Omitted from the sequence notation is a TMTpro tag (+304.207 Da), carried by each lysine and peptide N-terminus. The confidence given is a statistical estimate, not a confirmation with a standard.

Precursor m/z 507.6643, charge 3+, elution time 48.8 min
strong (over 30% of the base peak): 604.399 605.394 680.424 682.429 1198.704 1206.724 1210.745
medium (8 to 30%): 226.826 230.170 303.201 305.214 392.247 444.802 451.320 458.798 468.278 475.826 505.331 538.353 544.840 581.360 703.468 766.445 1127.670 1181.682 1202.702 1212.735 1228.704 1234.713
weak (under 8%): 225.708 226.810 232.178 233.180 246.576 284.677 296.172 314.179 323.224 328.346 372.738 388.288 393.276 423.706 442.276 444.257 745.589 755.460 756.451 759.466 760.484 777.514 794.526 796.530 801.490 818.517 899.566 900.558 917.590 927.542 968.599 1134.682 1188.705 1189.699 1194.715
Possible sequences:
1. SLVVGRPGK	0.99
PTMs: only the fixed ones; Molecular formula: C56[13C]14H123N15[15N]4O17; Calculated mass: 1519.9695 Da; Precursor mass error: +1.0 ppm; Share of listed intensity explained: 25%; Backbone bonds with an ion: 7 of 8; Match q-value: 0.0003; Stretches of unproven order: P7-G8
Peak identities: y_1 at 451.32, y_3 at 605.39, y_3++ at 303.20, y_5 at 818.52, y_6 at 917.59, b_1 at 392.25, b_2 at 505.33, b_3 at 604.40, b_4 at 703.47, b_5 at 760.48, b_6++ at 458.80, y_4-NH3++ at 372.74, y_5-NH3 at 801.49, y_6-NH3 at 900.56, b_6-NH3 at 899.57, cleaved tag at 305.21

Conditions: The material is from Bdellovibrio bacteriovorus HD100. Sample conditions: strain: HD100 and K-12 MG1655; material: cell pellet; genotype: wild type; medium: Ca/HEPES buffer. The peptides come from proteins digested with trypsin. MS instrument: Orbitrap Fusion Lumos.